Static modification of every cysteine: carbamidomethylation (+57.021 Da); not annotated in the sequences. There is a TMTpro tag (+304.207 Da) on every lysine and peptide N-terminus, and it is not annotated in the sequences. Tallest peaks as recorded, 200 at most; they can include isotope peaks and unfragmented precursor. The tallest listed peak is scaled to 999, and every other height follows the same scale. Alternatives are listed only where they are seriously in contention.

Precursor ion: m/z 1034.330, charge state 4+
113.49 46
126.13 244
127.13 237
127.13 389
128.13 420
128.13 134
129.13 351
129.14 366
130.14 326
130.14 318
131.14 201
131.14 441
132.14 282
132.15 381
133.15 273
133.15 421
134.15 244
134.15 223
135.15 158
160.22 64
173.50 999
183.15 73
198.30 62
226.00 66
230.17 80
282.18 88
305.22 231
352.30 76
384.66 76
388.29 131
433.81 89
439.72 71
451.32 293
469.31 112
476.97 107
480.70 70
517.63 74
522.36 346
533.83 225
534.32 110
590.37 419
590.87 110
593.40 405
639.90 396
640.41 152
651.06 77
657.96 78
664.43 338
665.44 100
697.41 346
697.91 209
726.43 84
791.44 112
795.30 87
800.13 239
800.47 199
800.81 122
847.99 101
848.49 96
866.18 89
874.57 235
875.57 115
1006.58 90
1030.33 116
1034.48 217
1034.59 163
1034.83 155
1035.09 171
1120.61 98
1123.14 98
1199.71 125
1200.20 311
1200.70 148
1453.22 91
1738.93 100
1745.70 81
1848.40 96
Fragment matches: 131.14 -> tag reporter; 133.15 -> tag reporter; 128.13 -> tag reporter; 590.37 -> b_5++; 593.40 -> y_3; 639.90 -> b_6++; 127.13 -> tag reporter; 132.15 -> tag reporter; 129.14 -> tag reporter; 129.13 -> tag reporter; 522.36 -> y_2; 664.43 -> y_4; 130.14 -> tag reporter; 130.14 -> tag reporter; 451.32 -> y_1; 132.14 -> tag reporter; 133.15 -> tag reporter; 126.13 -> tag reporter; 134.15 -> tag reporter; 127.13 -> tag reporter; 874.57 -> y_6; 305.22 -> intact tag; 533.83 -> b_4++; 134.15 -> tag reporter; 131.14 -> tag reporter; 135.15 -> tag reporter; 640.41 -> b_6++ 13C; 128.13 -> tag reporter; 875.57 -> y_6 13C; 469.31 -> b_3++; 590.87 -> b_5++ 13C; 534.32 -> b_4++ 13C; 665.44 -> y_4 13C; 282.18 -> internal-PLA
Potential peptides: {"KAEEIVNGMIEAAKPVYTQDCPLAAAK": "probable, 90%"}
Calculated monoisotopic mass: 4133.3011 Da
Explained intensity: 60%
Backbone bonds with an ion: 9 of 26
From protein: Alanine--tRNA ligase, cytoplasmic (Aars1, Q8BGQ7)
Residues: 651-677
Stretches of unproven order: K1-E3, N7-C21, P22-L23

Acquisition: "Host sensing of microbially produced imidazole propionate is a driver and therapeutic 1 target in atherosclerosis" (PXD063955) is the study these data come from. Source organism: Mus musculus. Protein cleavage by trypsin. Recorded with HCD fragmentation (instrument: Orbitrap Fusion).